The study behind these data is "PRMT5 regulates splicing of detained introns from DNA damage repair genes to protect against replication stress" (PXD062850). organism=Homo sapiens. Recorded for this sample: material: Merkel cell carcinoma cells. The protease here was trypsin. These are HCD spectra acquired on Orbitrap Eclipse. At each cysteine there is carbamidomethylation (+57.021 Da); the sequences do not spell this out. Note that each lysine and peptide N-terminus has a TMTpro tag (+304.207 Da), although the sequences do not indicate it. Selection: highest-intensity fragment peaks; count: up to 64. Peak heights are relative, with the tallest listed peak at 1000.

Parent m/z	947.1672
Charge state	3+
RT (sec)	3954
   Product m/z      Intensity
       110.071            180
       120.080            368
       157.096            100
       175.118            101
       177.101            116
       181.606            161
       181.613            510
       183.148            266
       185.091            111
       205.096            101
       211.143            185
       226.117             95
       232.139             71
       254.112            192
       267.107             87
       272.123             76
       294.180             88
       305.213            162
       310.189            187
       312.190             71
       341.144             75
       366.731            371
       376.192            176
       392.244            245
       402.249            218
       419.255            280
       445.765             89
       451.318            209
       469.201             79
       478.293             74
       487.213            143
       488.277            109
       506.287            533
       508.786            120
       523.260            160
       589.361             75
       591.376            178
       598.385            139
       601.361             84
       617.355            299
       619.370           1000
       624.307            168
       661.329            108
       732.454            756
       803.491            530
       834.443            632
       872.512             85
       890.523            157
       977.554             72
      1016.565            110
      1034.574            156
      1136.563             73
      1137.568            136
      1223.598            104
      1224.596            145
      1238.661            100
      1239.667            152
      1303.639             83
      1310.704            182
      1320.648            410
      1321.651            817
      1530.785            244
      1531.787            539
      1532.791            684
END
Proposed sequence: NSILASSGFGAPLPSSSQPLTFGSGR
Posterior probability: 99%
Modified residues: only the fixed ones; Formula: C119[13C]7H200N32[15N]2O40; Mass error: -1.4 ppm; Bond coverage: 19 of 25; Protein match: Lysine-specific demethylase 3B (KDM3B, Q7LBC6); Position in protein: 464-489; Species: Homo sapiens; Measured neutral mass: 2838.480 Da; Residues the ladder does not order: F9-G10, P12-L13, S16-Q18, P19-L20, G23-S24
Peak identities: immonium F 120.08, int PS-CO 157.10, y(1)+ 175.12, int GF-CO 177.10, int PL-CO 183.15, int PS 185.09, int GF 205.10, int PL 211.14, int QP 226.12, y(2)+ 232.14, int PSS-H2O 254.11, int PSS 272.12, int PLT-H2O 294.18, cleaved tag 305.21, int PLT 312.19, y(4)+ 376.19, b(1)+ 419.26, a(2)+ 478.29, int PSSSQ 487.21, b(2)-H2O+ 488.28, b(2)+ 506.29, y(5)+ 523.26, a(3)+ 591.38, b(3)-H2O+ 601.36, b(3)+ 619.37, y(6)+ 624.31, b(4)+ 732.45, b(5)+ 803.49, y(8)+ 834.44, b(6)-H2O+ 872.51, b(6)+ 890.52, b(7)+ 977.55, b(8)-H2O+ 1016.57, b(8)+ 1034.57, y(11)+ 1136.56, y(12)+ 1223.60, y(12)+ 13C 1224.60, b(10)+ 1238.66, b(10)+ 13C 1239.67, y(13)+ 1320.65, y(15)+ 1530.79